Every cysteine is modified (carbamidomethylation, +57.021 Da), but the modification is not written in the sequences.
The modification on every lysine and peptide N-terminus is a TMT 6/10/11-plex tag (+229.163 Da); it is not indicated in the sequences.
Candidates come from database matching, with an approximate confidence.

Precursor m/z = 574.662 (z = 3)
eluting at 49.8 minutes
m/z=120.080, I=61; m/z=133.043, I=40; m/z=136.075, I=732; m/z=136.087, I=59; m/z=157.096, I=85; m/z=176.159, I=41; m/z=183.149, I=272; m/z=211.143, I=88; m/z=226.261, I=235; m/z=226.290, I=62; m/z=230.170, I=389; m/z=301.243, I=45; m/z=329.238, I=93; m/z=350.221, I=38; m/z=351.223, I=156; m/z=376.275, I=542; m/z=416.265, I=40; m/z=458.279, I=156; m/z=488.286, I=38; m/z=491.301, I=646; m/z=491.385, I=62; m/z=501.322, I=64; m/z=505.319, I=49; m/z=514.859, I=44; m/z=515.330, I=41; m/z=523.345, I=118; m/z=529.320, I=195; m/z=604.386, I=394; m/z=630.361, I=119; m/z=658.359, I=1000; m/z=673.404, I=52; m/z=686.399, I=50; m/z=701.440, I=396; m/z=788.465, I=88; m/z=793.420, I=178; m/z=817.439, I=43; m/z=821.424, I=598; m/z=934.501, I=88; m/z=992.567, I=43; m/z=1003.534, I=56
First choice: VEAEYLSPLDK (99%)
Formula: C73[13C]8H130N14[15N]2O24 | Monoisotopic mass: 1720.9653 Da | Matched intensity: 82% | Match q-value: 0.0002 | Protein match: Zinc finger protein 217 (ZNF217, O75362) | Protein positions: 100-110 | Organism: Homo sapiens | Measured neutral mass: 1720.964 Da
Explained peaks:
  658.359 b4+
  136.075 Y immonium
  491.301 y2+
  821.424 b5+
  376.275 y1+
  701.440 y4+
  604.386 y3+
  230.170 tag ion
  183.149 int(PL-CO)
  529.320 b3+
  351.223 y4++
  458.279 b2+
  630.361 a4+
  329.238 b1+
  788.465 y5+
  934.501 b6+
  211.143 int(PL)
  501.322 a3+
  1003.534 b7-H2O+
  301.243 a1+

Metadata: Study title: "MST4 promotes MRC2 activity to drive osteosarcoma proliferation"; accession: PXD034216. The material is from Homo sapiens. Sample details: strain: SaOS-2; material: osteosarcoma cells; tmt mix: MST4 overexpression and empty vector control, three replicates each. Proteolytic enzyme: trypsin. Which instrument and fragmentation? Orbitrap Fusion and HCD.